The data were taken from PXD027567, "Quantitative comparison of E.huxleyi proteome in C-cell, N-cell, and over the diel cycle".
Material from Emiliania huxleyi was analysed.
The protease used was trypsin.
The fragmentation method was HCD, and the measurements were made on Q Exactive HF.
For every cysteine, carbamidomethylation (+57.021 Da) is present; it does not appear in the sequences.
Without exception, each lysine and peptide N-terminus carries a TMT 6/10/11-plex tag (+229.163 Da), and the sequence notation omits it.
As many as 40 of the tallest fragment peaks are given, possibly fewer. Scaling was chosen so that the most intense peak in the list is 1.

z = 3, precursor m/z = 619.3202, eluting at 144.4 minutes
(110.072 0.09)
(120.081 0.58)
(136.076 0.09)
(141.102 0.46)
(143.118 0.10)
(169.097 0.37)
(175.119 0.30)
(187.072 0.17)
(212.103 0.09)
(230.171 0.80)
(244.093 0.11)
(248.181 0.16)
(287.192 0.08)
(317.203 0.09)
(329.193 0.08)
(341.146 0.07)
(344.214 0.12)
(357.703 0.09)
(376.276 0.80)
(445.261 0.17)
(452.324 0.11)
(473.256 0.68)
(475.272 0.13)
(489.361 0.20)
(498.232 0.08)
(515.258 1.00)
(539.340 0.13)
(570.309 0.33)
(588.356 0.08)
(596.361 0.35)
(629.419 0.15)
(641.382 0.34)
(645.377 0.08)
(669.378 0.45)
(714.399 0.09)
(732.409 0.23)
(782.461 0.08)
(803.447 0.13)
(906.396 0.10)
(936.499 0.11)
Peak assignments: 175.119 -> y1+ +R; 515.258 -> y4+ +PNE; 906.396 -> y7+ +FED; 287.192 -> b1+ +G; 344.214 -> b2+ +G; 473.256 -> b3+ +E; 570.309 -> b4+ +P; 669.378 -> b5+ +V; 782.461 -> b6+ +L; 498.232 -> y4-NH3+; 445.261 -> a3+; 641.382 -> a5+; 141.102 -> PA-CO internal; 169.097 -> PA internal; 187.072 -> GE internal; 212.103 -> PN internal; 244.093 -> NE internal; 341.146 -> PNE internal; 120.081 -> imm(F); 230.171 -> cleaved tag
Plausible peptides:
- GGEPVLPAFEDPNER, almost certain, 99%
PTMs: only the fixed ones; Cleavages seen: 9 of 14; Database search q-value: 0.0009
Likely co-fragmented peptide: SASLSGAVGEGLGYK (3+, m/z 618.69): 376.276 -> y1+; 475.272 -> b3+; 539.340 -> y2+; 588.356 -> b4+; 596.361 -> y3+; 732.409 -> b6+; 803.447 -> b7+